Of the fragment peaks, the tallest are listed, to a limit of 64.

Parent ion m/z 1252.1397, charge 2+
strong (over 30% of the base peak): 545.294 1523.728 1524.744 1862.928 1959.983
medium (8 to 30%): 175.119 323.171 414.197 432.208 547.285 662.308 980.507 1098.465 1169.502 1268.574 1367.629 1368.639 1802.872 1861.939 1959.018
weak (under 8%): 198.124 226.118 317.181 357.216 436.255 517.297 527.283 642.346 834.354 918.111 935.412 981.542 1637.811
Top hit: TSKDLPPQIGVVVAYTGDDAETAR, very strong
Elemental formula: C108H175N29O39
Theoretical neutral mass: 2502.2602 Da
Mass error: +1.9 ppm
Residues the ladder does not order: T1-K3, P7-I9, G10-V11, G17-D18, A20-A23
Peak labels: y1 = 175.119 | y5 = 547.285 | y6 = 662.308 | y8 = 834.354 | y9 = 935.412 | y10 = 1098.465 | y11 = 1169.502 | y12 = 1268.574 | y13 = 1367.629 | y15 = 1523.728 | y18 = 1861.939 | b3 = 317.181 | b4 = 432.208 | b5 = 545.294 | b6 = 642.346 | b4-H2O = 414.197 | b5-H2O = 527.283 | a5 = 517.297 | PQ-CO internal = 198.124 | PQ internal = 226.118 | PPQ internal = 323.171 | KDL internal = 357.216 | LPPQ internal = 436.255 | y13 M+1 = 1368.639 | y15 M+1 = 1524.744

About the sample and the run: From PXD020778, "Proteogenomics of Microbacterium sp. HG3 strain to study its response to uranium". The biological source of the sample is Microbacterium sp. Enzyme: trypsin. Analysis was carried out on Q Exactive HF.